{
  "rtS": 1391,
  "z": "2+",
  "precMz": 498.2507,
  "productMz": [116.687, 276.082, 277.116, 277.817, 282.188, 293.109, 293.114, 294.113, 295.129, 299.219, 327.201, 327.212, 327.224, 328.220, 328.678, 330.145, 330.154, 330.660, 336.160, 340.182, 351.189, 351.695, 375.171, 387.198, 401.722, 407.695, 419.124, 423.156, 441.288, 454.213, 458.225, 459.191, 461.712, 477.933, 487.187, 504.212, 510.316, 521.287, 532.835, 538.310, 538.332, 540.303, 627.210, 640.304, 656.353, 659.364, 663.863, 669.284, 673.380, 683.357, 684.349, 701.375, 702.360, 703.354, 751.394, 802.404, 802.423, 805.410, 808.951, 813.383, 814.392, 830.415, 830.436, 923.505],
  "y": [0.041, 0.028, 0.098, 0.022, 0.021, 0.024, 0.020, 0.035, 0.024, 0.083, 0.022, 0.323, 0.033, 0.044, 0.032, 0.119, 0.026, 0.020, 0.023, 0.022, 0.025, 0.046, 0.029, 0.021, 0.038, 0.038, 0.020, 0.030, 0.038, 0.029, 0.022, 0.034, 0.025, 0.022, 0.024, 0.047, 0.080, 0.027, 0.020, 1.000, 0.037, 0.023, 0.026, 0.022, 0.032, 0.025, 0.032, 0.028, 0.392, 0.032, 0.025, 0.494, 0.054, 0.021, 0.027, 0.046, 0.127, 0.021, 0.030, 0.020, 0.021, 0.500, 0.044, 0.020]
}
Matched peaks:
  295.129 y2 +EF
  669.284 y5 +PNY
  327.212 b3 +RGI
  538.310 b5 +PN
  701.375 b6 +Y
  351.189 b6²⁺
  830.415 b7 +E
  277.116 y2-H2O
  521.287 b5-NH3
  683.357 b6-H2O
  684.349 b6-NH3
  813.383 b7-NH3
  299.219 a3
  510.316 a5
  673.380 a6
  802.423 a7
  293.114 internal YE
  504.212 internal PNYE
Candidate: RGIPNYEF
Match confidence: 98%
Mods: none
Error: -0.4 ppm
Share of listed intensity explained: 70%
Backbone bonds with an ion: 4 of 7
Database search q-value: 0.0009
Protein match: Ubiquitin recognition factor in ER-associated degradation protein 1 (Ufd1, P70362)
Residues: 256-263
Organism: Mus musculus
Precursor neutral mass: 994.487 Da

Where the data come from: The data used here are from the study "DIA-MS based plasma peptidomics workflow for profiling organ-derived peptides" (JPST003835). Taxon: Mus musculus. Peptides analyzed as is, no protease digest. The instrument in this experiment was timsTOF HT.